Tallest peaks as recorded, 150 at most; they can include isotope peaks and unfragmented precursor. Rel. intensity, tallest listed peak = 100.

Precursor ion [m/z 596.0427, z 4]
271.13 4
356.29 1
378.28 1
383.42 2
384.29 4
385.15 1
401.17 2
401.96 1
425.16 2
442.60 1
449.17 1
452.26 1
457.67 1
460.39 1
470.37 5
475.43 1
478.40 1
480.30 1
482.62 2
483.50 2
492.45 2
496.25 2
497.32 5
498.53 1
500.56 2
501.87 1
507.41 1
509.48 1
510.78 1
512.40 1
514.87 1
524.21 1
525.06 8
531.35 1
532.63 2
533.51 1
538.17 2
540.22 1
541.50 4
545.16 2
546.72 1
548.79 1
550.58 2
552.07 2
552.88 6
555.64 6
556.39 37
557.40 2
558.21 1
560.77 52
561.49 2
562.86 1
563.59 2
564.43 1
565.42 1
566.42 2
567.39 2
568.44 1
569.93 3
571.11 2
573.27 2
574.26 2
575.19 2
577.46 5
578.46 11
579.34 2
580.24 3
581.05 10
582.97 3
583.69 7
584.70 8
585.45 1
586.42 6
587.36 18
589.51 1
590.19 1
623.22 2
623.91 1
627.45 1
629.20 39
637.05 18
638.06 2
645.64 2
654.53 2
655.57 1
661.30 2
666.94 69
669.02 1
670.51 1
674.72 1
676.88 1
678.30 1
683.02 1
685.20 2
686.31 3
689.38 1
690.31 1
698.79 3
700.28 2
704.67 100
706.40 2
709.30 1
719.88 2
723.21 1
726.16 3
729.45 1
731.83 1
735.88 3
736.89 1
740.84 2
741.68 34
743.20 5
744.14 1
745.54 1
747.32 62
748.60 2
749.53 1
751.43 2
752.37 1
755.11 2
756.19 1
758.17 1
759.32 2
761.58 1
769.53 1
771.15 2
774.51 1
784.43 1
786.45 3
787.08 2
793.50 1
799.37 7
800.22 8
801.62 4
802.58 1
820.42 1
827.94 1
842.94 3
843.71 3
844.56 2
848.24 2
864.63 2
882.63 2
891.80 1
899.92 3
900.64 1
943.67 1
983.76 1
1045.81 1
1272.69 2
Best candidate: AAQLLNDM[Oxidation]HVPFEMNALSAHR
P(correct): 0.99
Modified residues: oxidation on M8; Theoretical neutral mass: 2380.1416 Da; Bonds covered: 7 of 20; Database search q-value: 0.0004
Assignments:
* 470.37 = y4
* 637.05 = y11(2+)
* 629.20 = y16(3+)
* 666.94 = y17(3+)
* 704.67 = y18(3+)
* 747.32 = y19(3+)
* 271.13 = b3
* 384.29 = b4
* 497.32 = b5
* 741.68 = b13(2+)
* 566.42 = y5-NH3
* 751.43 = y7-NH3
* 385.15 = b4 iso1
* 752.37 = y7-NH3 iso1

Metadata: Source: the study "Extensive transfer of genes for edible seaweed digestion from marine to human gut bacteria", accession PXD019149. Material from Bacteroides thetaiotaomicron was analysed. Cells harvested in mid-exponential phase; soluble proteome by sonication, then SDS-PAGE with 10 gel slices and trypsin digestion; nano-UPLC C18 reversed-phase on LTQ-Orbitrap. The sample: strain: 3731. The sample was digested using trypsin. The peptide ions were fragmented by CID; the mass spectrometer was LTQ Orbitrap Classic. MS2 resolution: low (0.5 m/z tolerance).